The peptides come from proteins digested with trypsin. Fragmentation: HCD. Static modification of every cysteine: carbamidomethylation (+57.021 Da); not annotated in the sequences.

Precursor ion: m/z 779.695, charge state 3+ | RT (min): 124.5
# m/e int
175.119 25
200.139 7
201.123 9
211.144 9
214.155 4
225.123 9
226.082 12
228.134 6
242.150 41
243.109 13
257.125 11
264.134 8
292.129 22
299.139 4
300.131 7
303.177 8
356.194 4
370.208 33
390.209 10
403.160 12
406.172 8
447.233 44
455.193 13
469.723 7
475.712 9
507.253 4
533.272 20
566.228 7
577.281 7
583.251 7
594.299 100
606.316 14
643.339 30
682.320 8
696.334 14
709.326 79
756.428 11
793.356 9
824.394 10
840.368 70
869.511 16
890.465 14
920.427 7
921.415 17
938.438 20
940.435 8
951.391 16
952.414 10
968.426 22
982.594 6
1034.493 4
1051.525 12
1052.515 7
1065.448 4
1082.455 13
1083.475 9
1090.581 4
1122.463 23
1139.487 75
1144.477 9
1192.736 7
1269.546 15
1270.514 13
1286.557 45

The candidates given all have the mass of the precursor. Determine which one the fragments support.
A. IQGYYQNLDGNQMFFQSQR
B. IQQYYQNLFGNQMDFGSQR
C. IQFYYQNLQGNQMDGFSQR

B

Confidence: 99%
Ion assignments: 175.119 = y1, 200.139 = int NL-CO, 214.155 = a2, 225.123 = b2-NH3, 228.134 = int NL, 242.150 = b2, 243.109 = int QN, 257.125 = int QQ, 264.134 = int QY-CO, 292.129 = int QY, 300.131 = int GNQ, 303.177 = y2, 356.194 = int QNL, 370.208 = b3, 390.209 = y3, 406.172 = int YQN, 447.233 = y4, 455.193 = int QYY, 475.712 = y8-H2O²⁺, 533.272 = b4, 583.251 = int QQYY, 594.299 = y5, 696.334 = b5, 709.326 = y6, 824.394 = b6, 840.368 = y7, 920.427 = b7-H2O, 921.415 = b7-NH3, 938.438 = b7, 951.391 = y8-NH3, 968.426 = y8, 1034.493 = b8-NH3, 1051.525 = b8, 1065.448 = y9-NH3, 1122.463 = y10-NH3, 1139.487 = y10, 1286.557 = y11